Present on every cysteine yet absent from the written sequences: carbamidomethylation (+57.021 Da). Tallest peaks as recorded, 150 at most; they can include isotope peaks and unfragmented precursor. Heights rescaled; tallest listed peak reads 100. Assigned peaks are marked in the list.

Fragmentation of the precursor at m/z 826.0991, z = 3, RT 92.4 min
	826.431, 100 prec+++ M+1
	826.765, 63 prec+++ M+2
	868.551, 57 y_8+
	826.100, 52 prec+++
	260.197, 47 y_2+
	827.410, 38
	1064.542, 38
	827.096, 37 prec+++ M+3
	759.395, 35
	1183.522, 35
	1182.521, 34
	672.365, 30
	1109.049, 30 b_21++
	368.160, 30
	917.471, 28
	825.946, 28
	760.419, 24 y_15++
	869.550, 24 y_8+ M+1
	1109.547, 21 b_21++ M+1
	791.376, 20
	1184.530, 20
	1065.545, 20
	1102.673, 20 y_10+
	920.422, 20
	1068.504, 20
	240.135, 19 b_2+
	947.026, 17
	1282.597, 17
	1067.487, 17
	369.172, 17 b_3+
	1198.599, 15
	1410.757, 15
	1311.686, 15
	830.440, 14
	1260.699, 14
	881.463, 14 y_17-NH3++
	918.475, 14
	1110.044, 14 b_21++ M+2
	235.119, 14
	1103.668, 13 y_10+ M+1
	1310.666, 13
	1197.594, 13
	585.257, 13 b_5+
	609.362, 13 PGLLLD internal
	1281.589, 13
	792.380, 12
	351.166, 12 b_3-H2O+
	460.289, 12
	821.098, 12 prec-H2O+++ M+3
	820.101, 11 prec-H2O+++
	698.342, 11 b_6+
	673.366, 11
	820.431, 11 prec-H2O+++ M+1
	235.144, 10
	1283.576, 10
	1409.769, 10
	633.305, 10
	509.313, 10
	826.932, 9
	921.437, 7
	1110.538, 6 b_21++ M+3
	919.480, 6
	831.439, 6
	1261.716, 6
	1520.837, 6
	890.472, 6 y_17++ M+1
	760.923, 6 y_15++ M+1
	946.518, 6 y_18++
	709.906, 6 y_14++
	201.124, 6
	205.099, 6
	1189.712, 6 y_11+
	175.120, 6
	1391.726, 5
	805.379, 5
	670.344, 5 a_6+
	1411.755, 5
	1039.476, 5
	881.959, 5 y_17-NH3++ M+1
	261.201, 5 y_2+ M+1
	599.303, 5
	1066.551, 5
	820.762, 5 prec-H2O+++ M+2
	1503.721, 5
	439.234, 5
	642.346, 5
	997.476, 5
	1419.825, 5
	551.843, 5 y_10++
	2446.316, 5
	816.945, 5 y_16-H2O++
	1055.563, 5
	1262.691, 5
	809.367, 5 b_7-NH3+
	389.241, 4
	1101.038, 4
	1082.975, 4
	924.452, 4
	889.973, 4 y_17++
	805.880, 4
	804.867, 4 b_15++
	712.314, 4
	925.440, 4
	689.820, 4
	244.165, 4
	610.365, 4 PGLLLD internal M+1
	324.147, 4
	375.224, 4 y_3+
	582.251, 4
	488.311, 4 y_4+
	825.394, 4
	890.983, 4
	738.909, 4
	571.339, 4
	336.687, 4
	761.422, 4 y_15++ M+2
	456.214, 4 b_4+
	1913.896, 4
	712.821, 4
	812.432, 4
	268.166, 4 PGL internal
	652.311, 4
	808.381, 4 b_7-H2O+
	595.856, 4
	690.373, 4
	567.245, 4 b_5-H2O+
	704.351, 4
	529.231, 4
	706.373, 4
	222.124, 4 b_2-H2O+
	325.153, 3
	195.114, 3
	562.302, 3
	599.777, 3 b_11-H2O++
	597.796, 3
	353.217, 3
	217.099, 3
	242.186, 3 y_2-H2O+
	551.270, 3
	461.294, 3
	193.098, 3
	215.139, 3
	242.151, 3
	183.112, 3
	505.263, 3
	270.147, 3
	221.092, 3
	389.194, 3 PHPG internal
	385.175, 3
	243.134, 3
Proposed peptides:
  (pyro)-QKESELQMTSAASPHPGLLLDLK (very high)
Elemental formula: C108H178N28O36S
Monoisotopic mass: 2475.2679 Da
Error: +3.0 ppm
Cleavages seen: 13 of 22
Protein match: Zinc finger protein 106 (ZNF106, Q9H2Y7)
Position in protein: 649-671
Organism: Homo sapiens
Order taken from the database: Q1-K2, Q7-M8, S10-A12, P14-H15, P16-L19, L22-K23
Further peaks fit a co-eluting peptide: VTSVVFHPSQDLVFSASPDATIR (3+), giving y_1+ 175.120, b_2+ 201.124, y_4+ 460.289, y_6+ 672.365, y_8+ 830.440, y_9+ 917.471, y_10+ 1064.542, b_11+ 1197.594, y_13+ 1391.726

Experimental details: In terms of species, the sample is from Homo sapiens. The sample: treatment: SP1 motif DNA; method: label-free; digestion: trypsin and LysC. Proteolytic enzyme: trypsin. Fragmented using HCD.